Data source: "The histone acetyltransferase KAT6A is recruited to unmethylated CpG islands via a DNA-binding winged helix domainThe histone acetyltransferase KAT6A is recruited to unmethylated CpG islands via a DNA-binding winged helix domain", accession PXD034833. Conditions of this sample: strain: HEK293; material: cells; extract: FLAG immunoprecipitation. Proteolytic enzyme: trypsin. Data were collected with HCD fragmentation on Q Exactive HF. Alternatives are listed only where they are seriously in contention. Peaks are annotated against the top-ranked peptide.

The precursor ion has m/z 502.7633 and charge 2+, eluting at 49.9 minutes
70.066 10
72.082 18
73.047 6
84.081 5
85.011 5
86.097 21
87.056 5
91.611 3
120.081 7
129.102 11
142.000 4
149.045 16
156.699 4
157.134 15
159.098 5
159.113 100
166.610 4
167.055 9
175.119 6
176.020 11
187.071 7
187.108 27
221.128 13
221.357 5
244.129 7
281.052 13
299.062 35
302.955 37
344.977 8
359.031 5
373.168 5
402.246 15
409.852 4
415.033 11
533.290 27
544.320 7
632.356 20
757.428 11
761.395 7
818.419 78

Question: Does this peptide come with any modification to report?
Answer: Modifications to report: none.

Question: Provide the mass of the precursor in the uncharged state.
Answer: Neutral mass: 1003.512 Da; formula: (m/z − 1.00728) × 2.

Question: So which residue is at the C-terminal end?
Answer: The residue is arginine (R).

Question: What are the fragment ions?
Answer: 175.119 = y1; 402.246 = y4; 533.290 = y5; 632.356 = y6; 761.395 = y7; 818.419 = y8; 187.108 = b2; 244.129 = b3; 373.168 = b4; 159.113 = a2; 187.071 = internal GE; 72.082 = immonium V; 86.097 = immonium L/I

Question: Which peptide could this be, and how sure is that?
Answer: SVGEVMGIGR (prob. 0.99)

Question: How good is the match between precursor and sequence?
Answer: Computed m/z 502.7633, giving 0.0 ppm error.

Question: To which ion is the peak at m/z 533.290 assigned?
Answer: Identity of m/z 533.290: y5 - the last 5 residues (MGIGR), charge 1+.

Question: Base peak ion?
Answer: The signal at m/z 159.113 corresponds to a2, namely the first 2 residues (SV), charge 1+, minus CO.